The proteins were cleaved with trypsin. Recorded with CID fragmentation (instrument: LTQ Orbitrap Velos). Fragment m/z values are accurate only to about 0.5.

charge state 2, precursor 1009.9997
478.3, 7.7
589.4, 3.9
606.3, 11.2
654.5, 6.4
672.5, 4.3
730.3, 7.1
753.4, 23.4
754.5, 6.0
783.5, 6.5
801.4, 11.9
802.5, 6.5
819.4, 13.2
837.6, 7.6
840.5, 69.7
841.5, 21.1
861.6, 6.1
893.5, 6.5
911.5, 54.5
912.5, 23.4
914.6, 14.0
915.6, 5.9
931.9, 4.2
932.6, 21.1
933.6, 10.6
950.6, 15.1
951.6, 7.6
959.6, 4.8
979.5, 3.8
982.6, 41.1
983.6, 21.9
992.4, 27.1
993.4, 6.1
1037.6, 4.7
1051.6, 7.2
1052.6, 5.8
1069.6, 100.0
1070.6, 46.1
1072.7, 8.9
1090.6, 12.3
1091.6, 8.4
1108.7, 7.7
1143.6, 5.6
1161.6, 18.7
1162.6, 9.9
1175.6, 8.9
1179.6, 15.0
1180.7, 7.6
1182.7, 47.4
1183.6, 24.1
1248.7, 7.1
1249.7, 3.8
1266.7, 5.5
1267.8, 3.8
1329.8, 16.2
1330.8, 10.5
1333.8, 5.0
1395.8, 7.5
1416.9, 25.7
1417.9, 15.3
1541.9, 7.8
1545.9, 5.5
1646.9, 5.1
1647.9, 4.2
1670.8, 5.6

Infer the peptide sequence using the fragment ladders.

In neutral form, the 2+ precursor at m/z 1009.9997 has a mass of 2017.985 Da.

y series read C-terminus first; origin at water plus a proton (19.018):
y? 478.3: +459.3 = unidentified residues
y? 606.3: +128.0 = K/Q
y? 753.4: +147.1 = F
y? 840.5: +87.1 = S
y? 911.5: +71.0 = A
y? 982.6: +71.1 = A
y? 1069.6: +87.0 = S
y? 1182.7: +113.1 = L/I
y? 1329.8: +147.1 = F
y? 1416.9: +87.1 = S
y? 1545.9: +129.0 = E
y? 1646.9: +101.0 = T
Beyond the last y ion, up to the whole peptide (MH+): 372.1 = possibly W + W

We read the b series from the N-terminus, starting from a proton (1.007):
b? 837.6: +836.6 = unidentified residues
b? 950.6: +113.0 = L/I
b? 1037.6: +87.0 = S
b? 1108.7: +71.1 = A
b? 1179.6: +70.9 = A
b? 1266.7: +87.1 = S
b? 1541.9: +275.2 = a gap that may be C(+71.04) + T, or F + K/Q, or K/Q + M(+15.99) (this step gives no order)
b? 1670.8: +128.9 = E
Step from the final b ion to the whole peptide (MH+ - H2O): 330.2 = a gap that may be C(+71.04) + R (this step gives no order)

Result: [372.1 Da]TESFLSAASF(K/Q)E[330.2 Da], incomplete where a mass is shown. Any L could be I.

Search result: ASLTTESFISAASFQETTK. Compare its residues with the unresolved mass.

The gap of 372.1 is ASLT, calculated 372.201.
The gap of 330.2 is TTK, calculated 330.190.
The whole peptide comes to 2017.984 Da, against 2017.985 measured.

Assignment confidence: 0.99
Labelled peaks:
1069.6 → y10
840.5 → y7
911.5 → y8
1182.7 → y11
1070.6 → y10 13C
982.6 → y9
1416.9 → y13
1183.6 → y11 13C
753.4 → y6
912.5 → y8 13C
983.6 → y9 13C
932.6 → b9-H2O
841.5 → y7 13C
1161.6 → b12-H2O
1329.8 → y12
1417.9 → y13 13C
950.6 → b9
1179.6 → b12
819.4 → b8-H2O
1090.6 → b11-H2O
606.3 → y5
933.6 → b9-H2O 13C
1330.8 → y12 13C
1162.6 → b12-H2O 13C
1091.6 → b11-H2O 13C
1541.9 → b15
478.3 → y4
1108.7 → b11
1180.7 → b12 13C
951.6 → b9 13C
837.6 → b8
1395.8 → b14-H2O
1051.6 → y10-H2O
1248.7 → b13-H2O
893.5 → y8-H2O
754.5 → y6 13C
1670.8 → b16
1545.9 → y14
1266.7 → b13
1646.9 → y15
1037.6 → b10
672.5 → b7-H2O
1647.9 → y15 13C
589.4 → y5-NH3
1249.7 → b13-H2O 13C
1267.8 → b13 13C